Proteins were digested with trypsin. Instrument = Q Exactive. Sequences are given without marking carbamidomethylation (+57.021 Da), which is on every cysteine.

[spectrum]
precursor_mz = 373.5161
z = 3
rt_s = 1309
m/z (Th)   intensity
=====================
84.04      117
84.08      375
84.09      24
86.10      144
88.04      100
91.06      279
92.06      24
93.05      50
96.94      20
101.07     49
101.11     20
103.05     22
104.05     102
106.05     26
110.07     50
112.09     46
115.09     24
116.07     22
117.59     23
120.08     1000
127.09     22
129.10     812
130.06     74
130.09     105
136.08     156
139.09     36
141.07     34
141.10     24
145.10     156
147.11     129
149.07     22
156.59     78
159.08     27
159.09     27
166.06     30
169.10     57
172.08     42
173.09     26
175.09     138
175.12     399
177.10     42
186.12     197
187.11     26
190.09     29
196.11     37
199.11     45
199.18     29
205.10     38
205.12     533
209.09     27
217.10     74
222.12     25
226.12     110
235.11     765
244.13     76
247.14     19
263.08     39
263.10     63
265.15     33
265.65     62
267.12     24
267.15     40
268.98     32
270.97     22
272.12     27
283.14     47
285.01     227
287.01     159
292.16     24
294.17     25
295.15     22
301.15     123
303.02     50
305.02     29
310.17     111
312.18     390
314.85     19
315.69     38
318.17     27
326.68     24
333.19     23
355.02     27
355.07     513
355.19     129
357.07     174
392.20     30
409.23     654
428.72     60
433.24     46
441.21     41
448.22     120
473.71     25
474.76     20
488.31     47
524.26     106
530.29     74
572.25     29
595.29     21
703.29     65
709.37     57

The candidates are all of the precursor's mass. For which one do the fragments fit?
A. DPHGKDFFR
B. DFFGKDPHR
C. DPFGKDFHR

DFFGKDPHR, choice B. Looking at matched b and y ions, we get 1 for A, 12 for B and 3 for C.

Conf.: 99%
Ions assigned: 84.08 [imm K-NH3]; 88.04 [a(1)]; 101.11 [imm K]; 110.07 [imm H]; 112.09 [imm R-NH3]; 120.08 [imm F]; 156.59 [y(2)^2]; 175.12 [y(1)]; 177.10 [internal FG-CO]; 186.12 [internal GK]; 205.10 [internal FG]; 205.12 [y(3)^2]; 235.11 [a(2)]; 244.13 [internal KD]; 263.10 [b(2)]; 294.17 [y(2)-H2O]; 301.15 [internal GKD]; 312.18 [y(2)]; 318.17 [y(5)-NH3^2]; 326.68 [y(5)^2]; 333.19 [internal FGK]; 355.19 [y(6)^2]; 392.20 [y(3)-NH3]; 409.23 [y(3)]; 428.72 [y(7)^2]; 448.22 [internal FGKD]; 524.26 [y(4)]; 595.29 [b(5)]; 709.37 [y(6)]